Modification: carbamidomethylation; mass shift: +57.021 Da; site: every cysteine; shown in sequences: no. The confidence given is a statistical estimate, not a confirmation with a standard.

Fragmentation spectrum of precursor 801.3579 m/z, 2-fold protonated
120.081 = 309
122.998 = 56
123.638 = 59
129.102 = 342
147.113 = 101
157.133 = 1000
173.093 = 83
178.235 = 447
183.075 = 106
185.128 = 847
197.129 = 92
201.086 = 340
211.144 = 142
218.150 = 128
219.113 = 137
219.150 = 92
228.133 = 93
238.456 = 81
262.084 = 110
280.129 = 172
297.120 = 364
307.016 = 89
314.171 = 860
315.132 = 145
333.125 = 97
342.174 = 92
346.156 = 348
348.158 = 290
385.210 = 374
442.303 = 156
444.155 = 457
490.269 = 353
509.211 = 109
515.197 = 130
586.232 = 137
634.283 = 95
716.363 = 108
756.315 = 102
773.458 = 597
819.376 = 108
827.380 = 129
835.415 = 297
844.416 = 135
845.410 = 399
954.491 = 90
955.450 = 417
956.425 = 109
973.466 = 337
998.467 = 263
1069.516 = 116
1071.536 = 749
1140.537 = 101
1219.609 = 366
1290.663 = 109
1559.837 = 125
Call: EANM[+15.9949]AAYCGKPINF, probability 99%
Elemental formula: C69H104N18O22S2; Theoretical neutral mass: 1600.7014 Da; Precursor mass error: -0.1 ppm; Intensity explained: 28%; Organism: Trichoplusia ni; Order taken from the database: E1-A2, C8-K10, P11-I12, N13-F14
Ions assigned:
120.081	imm F
173.093	a2
183.075	b2-H2O
201.086	b2
280.129	y2
297.120	b3-H2O
315.132	b3
333.125	int(ANM[+15.9949])
346.156	int(CGK)
444.155	b4-H2O
490.269	y4
515.197	b5-H2O
586.232	b6-H2O
835.415	y7
998.467	y8
1069.516	y9
1140.537	y10

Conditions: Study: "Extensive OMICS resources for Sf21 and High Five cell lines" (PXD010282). Organisms in this study: Spodoptera frugiperda and Trichoplusia ni. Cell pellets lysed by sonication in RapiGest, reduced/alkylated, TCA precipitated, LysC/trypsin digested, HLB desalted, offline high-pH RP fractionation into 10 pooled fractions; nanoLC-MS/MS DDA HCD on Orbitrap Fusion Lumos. Recorded for this sample: strain: High Five; material: cells; extract: tryptic peptides, high pH reversed-phase prefractionated; method: MaxQuant Andromeda peak list, HCD FTMS. The sample was digested using trypsin. These are deconvoluted peaks, so an ion of higher charge, the precursor included, can appear at its 1+ m/z.